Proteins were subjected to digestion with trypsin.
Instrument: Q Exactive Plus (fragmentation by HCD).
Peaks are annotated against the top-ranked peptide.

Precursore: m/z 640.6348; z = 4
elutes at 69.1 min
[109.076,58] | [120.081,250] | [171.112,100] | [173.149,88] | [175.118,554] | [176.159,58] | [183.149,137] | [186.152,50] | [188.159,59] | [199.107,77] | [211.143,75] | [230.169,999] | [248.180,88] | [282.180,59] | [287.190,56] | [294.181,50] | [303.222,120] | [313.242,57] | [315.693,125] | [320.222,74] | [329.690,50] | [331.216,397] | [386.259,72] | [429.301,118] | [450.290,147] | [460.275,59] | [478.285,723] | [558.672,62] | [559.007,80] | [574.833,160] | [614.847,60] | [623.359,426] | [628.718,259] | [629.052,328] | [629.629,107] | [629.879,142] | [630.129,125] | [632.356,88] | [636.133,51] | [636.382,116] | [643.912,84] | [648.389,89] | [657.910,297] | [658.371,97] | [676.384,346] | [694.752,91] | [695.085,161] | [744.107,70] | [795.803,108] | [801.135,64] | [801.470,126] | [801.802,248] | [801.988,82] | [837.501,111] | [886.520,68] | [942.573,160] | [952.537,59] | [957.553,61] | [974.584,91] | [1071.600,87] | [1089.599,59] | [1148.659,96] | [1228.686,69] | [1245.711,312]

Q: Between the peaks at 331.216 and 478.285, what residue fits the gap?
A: Measured gap 147.069 versus residue mass 147.068: a match to phenylalanine (F).

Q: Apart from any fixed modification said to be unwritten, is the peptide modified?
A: Reportable modification: yes; a TMT 6/10/11-plex tag on the N-terminus, a TMT 6/10/11-plex tag on K8 and a TMT 6/10/11-plex tag on K15.

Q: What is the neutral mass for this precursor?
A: Subtract 1.00728 from the m/z and multiply the result by 4: 2558.510 Da.

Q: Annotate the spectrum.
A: y1 +R = 175.118 | y6 = 952.537 | y8 +PV = 1148.659 | y8++ = 574.833 | y9 +P = 1245.711 | y9++ = 623.359 | y10++ +K[TMT6plex] = 801.988 | y11++ +A = 837.501 | y11+++ = 558.672 | y13++ +PI = 942.573 | y13+++ = 628.718 | y15+++ +PT = 694.752 | b1 +[TMT6plex]-T = 331.216 | b2 +F = 478.285 | b4 +PT = 676.384 | b6 +PI = 886.520 | b7 +A = 957.553 | b8++ +K[TMT6plex] = 657.910 | b16+++ = 795.803 | y3-NH3++ = 315.693 | y9-NH3 = 1228.686 | y9-NH3++ = 614.847 | b2-H2O = 460.275 | b4-H2O = 658.371 | a1 = 303.222 | a2 = 450.290 | a4 = 648.389 | p-H2O++++ = 636.133 | p-NH3++++ = 636.382 | PT-CO internal = 171.112 | PI-CO internal = 183.149 | PT internal = 199.107 | PI internal = 211.143 | PIA internal = 282.180 | PPV internal = 294.181 | AK[TMT6plex] internal = 429.301 | imm F = 120.081 | cleaved tag = 230.169 | y11+++ M+1 = 559.007 | y13+++ M+1 = 629.052 | y15+++ M+1 = 695.085

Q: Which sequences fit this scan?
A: [TMT6plex]-TFPTPIAK[TMT6plex]PPVFTGK[TMT6plex]DR
Confidence in the match: confident

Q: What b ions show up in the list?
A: b1, b2, b4, b6, b7, b8 and b16.